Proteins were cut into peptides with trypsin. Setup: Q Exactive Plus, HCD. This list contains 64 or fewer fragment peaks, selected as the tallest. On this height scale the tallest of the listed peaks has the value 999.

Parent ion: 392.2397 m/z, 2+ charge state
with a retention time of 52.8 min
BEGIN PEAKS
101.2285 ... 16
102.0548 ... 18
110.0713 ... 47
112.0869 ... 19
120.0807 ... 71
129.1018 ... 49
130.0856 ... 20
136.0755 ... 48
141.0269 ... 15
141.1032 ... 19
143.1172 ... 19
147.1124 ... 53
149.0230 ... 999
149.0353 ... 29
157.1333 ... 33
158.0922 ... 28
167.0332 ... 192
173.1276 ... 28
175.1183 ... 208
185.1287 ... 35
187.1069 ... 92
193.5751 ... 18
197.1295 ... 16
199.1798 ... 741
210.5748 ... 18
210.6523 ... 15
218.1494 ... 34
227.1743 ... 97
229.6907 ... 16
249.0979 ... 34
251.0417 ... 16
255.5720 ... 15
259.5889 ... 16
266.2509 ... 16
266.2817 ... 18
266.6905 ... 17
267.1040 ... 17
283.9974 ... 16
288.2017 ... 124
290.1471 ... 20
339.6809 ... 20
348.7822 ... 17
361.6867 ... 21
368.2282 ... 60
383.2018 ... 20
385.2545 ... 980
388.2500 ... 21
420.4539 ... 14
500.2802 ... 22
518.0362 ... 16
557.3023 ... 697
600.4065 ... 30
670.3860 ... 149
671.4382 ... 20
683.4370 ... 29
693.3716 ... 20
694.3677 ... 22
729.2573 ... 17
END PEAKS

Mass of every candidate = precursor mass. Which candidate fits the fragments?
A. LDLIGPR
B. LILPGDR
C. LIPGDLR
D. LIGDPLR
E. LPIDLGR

(D)
In terms of matched b and y ions, the counts are 2 for A, 5 for B, 5 for C, 7 for D and 2 for E.

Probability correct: 0.99
Fragment ions: 112.0869 is imm R-17 | 158.0922 is y1-17 | 175.1183 is y1 | 199.1798 is a2 | 227.1743 is b2 | 288.2017 is y2 | 368.2282 is y3-17 | 385.2545 is y3 | 500.2802 is y4 | 557.3023 is y5 | 670.3860 is y6